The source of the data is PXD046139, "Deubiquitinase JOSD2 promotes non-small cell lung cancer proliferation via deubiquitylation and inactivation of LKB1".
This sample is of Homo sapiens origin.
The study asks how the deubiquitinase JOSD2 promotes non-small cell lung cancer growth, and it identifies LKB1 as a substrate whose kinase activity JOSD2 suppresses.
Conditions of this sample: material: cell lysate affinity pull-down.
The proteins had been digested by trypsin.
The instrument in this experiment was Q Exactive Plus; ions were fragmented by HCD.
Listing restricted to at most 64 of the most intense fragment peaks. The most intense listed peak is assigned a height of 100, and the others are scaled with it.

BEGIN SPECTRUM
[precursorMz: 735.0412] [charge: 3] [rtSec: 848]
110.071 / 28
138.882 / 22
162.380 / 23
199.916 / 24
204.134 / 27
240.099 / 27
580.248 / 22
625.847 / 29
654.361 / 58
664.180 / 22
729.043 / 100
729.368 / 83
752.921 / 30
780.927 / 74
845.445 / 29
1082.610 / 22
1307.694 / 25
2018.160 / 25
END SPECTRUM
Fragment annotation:
ion	m/z
y1	204.134
b2-18	240.099
y11^2+	625.847
y12^2+	654.361
precursor-18^3+	729.043
precursor-17^3+	729.368
y15^2+	780.927
y16^2+	845.445
y9	1082.610
y12	1307.694
Likeliest peptide: QEQQEGPVGPAPSRPALQEK[Carbamidomethyl]
Certainty: very low
Alternative assignments: QEQQEGPVGPAPSRPALQE[Carbamidomethyl]K, very low